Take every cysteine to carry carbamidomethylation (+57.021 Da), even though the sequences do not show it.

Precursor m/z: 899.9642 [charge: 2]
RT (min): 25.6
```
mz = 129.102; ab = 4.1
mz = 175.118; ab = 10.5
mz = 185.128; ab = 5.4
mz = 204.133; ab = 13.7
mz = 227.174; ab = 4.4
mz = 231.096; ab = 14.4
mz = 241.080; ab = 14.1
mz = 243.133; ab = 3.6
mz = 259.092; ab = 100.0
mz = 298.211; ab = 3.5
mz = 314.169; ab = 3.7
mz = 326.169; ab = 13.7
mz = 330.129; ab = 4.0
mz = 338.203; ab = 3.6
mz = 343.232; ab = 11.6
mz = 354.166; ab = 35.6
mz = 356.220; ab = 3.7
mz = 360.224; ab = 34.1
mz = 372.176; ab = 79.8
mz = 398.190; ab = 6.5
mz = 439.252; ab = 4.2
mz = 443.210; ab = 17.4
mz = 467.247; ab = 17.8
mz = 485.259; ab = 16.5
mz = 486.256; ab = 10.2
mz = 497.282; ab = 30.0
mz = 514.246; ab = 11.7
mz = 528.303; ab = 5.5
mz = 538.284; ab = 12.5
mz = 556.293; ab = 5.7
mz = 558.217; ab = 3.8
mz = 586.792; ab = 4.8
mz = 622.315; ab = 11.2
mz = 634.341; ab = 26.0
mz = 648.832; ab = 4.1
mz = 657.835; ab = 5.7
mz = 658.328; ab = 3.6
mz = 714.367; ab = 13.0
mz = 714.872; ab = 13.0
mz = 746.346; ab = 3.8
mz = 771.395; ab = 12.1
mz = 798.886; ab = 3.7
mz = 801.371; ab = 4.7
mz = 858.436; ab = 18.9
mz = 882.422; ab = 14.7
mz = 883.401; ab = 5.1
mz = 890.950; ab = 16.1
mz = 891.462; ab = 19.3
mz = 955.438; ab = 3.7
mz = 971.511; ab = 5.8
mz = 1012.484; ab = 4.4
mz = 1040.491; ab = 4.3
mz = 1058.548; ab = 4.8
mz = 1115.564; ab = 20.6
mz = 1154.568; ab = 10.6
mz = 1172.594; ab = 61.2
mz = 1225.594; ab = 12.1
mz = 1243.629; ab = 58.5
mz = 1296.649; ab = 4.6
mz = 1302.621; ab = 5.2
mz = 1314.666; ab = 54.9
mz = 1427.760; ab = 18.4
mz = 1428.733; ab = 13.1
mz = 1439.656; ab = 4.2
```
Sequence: EEILAAGGSLSHHHGVGK, probability 0.99
Modified residues: none
Mass error: +0.9 ppm
Intensity explained: 84%
Backbone bonds with an ion: 14 of 17
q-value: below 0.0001
Neutral mass: 1797.914 Da
Stretches of unproven order: G15-V16, G17-K18
Marked peaks:
```
mz = 129.102; ab = 4.1; ion = y1-H2O
mz = 175.118; ab = 10.5; ion = unassigned
mz = 185.128; ab = 5.4; ion = int(LA)
mz = 204.133; ab = 13.7; ion = y2
mz = 227.174; ab = 4.4; ion = int(IL)
mz = 231.096; ab = 14.4; ion = a2
mz = 241.080; ab = 14.1; ion = b2-H2O
mz = 243.133; ab = 3.6; ion = int(EI)
mz = 259.092; ab = 100.0; ion = b2
mz = 298.211; ab = 3.5; ion = int(ILA)
mz = 314.169; ab = 3.7; ion = unassigned
mz = 326.169; ab = 13.7; ion = unassigned
mz = 330.129; ab = 4.0; ion = unassigned
mz = 338.203; ab = 3.6; ion = unassigned
mz = 343.232; ab = 11.6; ion = unassigned
mz = 354.166; ab = 35.6; ion = b3-H2O
mz = 356.220; ab = 3.7; ion = int(EIL)
mz = 360.224; ab = 34.1; ion = y4
mz = 372.176; ab = 79.8; ion = b3
mz = 398.190; ab = 6.5; ion = unassigned
mz = 439.252; ab = 4.2; ion = unassigned
mz = 443.210; ab = 17.4; ion = unassigned
mz = 467.247; ab = 17.8; ion = b4-H2O
mz = 485.259; ab = 16.5; ion = b4
mz = 486.256; ab = 10.2; ion = y9²⁺
mz = 497.282; ab = 30.0; ion = y5
mz = 514.246; ab = 11.7; ion = unassigned
mz = 528.303; ab = 5.5; ion = a5
mz = 538.284; ab = 12.5; ion = b5-H2O
mz = 556.293; ab = 5.7; ion = b5
mz = 558.217; ab = 3.8; ion = unassigned
mz = 586.792; ab = 4.8; ion = y12²⁺
mz = 622.315; ab = 11.2; ion = y13²⁺
mz = 634.341; ab = 26.0; ion = y6
mz = 648.832; ab = 4.1; ion = y14-H2O²⁺
mz = 657.835; ab = 5.7; ion = y14²⁺
mz = 658.328; ab = 3.6; ion = unassigned
mz = 714.367; ab = 13.0; ion = y15²⁺
mz = 714.872; ab = 13.0; ion = y15²⁺ isotope
mz = 746.346; ab = 3.8; ion = unassigned
mz = 771.395; ab = 12.1; ion = y7
mz = 798.886; ab = 3.7; ion = unassigned
mz = 801.371; ab = 4.7; ion = unassigned
mz = 858.436; ab = 18.9; ion = y8
mz = 882.422; ab = 14.7; ion = unassigned
mz = 883.401; ab = 5.1; ion = unassigned
mz = 890.950; ab = 16.1; ion = p-H2O²⁺
mz = 891.462; ab = 19.3; ion = p-NH3²⁺
mz = 955.438; ab = 3.7; ion = unassigned
mz = 971.511; ab = 5.8; ion = y9
mz = 1012.484; ab = 4.4; ion = unassigned
mz = 1040.491; ab = 4.3; ion = unassigned
mz = 1058.548; ab = 4.8; ion = y10
mz = 1115.564; ab = 20.6; ion = y11
mz = 1154.568; ab = 10.6; ion = y12-H2O
mz = 1172.594; ab = 61.2; ion = y12
mz = 1225.594; ab = 12.1; ion = y13-H2O
mz = 1243.629; ab = 58.5; ion = y13
mz = 1296.649; ab = 4.6; ion = y14-H2O
mz = 1302.621; ab = 5.2; ion = b13
mz = 1314.666; ab = 54.9; ion = y14
mz = 1427.760; ab = 18.4; ion = y15
mz = 1428.733; ab = 13.1; ion = unassigned
mz = 1439.656; ab = 4.2; ion = unassigned
```

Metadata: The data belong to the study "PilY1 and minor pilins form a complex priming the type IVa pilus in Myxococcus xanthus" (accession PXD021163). The sample analysed here came from Myxococcus xanthus DK 1622. Proteolysis: trypsin. The data come from Q Exactive.